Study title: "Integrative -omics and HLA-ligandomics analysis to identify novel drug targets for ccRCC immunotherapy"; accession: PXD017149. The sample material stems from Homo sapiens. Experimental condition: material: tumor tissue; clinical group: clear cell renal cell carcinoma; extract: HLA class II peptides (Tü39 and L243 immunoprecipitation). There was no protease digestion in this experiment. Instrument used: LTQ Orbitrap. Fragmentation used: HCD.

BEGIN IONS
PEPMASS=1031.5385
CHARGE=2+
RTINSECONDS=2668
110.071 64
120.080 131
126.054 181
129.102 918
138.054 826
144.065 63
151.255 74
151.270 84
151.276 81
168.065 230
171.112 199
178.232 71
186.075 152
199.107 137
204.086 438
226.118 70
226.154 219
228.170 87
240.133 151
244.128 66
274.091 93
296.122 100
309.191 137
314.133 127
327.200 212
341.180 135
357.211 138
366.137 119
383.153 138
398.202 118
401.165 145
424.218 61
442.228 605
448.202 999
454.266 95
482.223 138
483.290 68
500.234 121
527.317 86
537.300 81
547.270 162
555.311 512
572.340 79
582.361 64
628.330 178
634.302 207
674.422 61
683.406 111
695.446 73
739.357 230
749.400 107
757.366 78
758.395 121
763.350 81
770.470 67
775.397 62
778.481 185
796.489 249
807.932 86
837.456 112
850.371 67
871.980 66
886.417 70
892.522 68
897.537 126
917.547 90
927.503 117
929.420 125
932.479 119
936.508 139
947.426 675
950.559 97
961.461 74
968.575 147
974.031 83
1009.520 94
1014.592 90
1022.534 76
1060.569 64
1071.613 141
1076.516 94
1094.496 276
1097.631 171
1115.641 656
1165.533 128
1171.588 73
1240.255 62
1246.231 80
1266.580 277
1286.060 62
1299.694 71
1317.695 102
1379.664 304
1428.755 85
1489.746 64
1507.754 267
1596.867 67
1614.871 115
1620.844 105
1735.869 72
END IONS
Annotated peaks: 448.20 = y(4), 547.27 = y(5) +V, 634.30 = y(6) +S, 763.35 = y(7) +E, 850.37 = y(8) +S, 947.43 = y(9) +P, 1094.50 = y(10) +F, 1165.53 = y(11) +A, 1266.58 = y(12) +T, 1379.66 = y(13) +L, 1507.75 = y(14) +K, 1620.84 = y(15) +I, 1735.87 = y(16) +D, 932.48 = y(17)++ +K, 199.11 = b(2) +TP, 327.20 = b(3) +K, 442.23 = b(4) +D, 555.31 = b(5) +I, 683.41 = b(6) +K, 796.49 = b(7) +L, 897.54 = b(8) +T, 968.58 = b(9) +A, 1115.64 = b(10) +F, 1614.87 = b(15), 807.93 = b(15)++, 871.98 = b(16)++ +K, 936.51 = b(17)++ +E, 929.42 = y(9)-H2O, 1489.75 = y(14)-H2O, 309.19 = b(3)-H2O, 424.22 = b(4)-H2O, 537.30 = b(5)-H2O, 778.48 = b(7)-H2O, 950.56 = b(9)-H2O, 1097.63 = b(10)-H2O, 749.40 = b(14)-H2O++, 1596.87 = b(15)-H2O, 927.50 = b(17)-H2O++, 171.11 = a(2), 527.32 = a(5), 1022.53 = p-H2O++, 226.15 = internal PK, 228.17 = internal VK, 244.13 = internal KD, 296.12 = internal PSE-H2O, 314.13 = internal PSE, 341.18 = internal PKD, 357.21 = internal KDI, 401.17 = internal PSES, 454.27 = internal PKDI, 500.23 = internal PSESV, 582.36 = internal PKDIK, 628.33 = internal PSESVK, 695.45 = internal PKDIKL, 120.08 = immonium F
Best hit: TPKDIKLTAFPSESVKEGD, probability 99%
Calculated mass: 2061.0630 Da | Error: -0.3 ppm | Explained intensity: 62% | Precursor neutral mass: 2061.062 Da | Order taken from the database: T1-P2, G18-D19